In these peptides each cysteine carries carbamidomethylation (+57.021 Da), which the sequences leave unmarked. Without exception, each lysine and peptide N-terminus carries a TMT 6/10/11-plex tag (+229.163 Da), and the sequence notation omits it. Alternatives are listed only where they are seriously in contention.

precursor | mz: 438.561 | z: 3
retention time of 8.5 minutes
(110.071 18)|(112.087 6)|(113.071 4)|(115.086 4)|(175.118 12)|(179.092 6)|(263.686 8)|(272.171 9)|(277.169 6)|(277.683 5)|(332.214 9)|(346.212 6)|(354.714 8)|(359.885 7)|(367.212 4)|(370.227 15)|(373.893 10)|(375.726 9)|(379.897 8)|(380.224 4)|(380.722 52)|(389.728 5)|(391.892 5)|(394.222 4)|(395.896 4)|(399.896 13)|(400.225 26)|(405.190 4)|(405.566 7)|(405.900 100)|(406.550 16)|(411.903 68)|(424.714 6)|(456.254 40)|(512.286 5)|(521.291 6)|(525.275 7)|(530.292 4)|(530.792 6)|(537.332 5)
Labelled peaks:
precursor-H3PO4+++	405.90
b5-H3PO4++	380.72
y4+	456.25
imm H	110.07
y1+	175.12
y5-H3PO4+	525.28
b8-H3PO4++	521.29
imm R-NH3	112.09
b4++	346.21
b3-NH3+	537.33
b3++	277.68
Suggested sequence: RPAHS[+79.9663]PPSR
Conf.: 98%
Share of listed intensity explained: 47%; Backbone bonds with an ion: 4 of 8; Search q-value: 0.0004; Source protein: Serine/arginine repetitive matrix 2 (srrm2, F1QLP6); Measured neutral mass: 1312.661 Da

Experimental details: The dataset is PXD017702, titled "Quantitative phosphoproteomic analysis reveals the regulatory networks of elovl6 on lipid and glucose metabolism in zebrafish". This one is from Danio rerio. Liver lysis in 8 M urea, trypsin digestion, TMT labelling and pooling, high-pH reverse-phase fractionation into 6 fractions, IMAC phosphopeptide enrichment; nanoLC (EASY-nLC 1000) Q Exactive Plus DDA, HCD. Recorded for this sample: material: liver; extract: IMAC phosphopeptide enrichment; tmt mix: wild type and elovl6 knockout livers. Protease for the digest: trypsin. Acquired on Q Exactive Plus with HCD.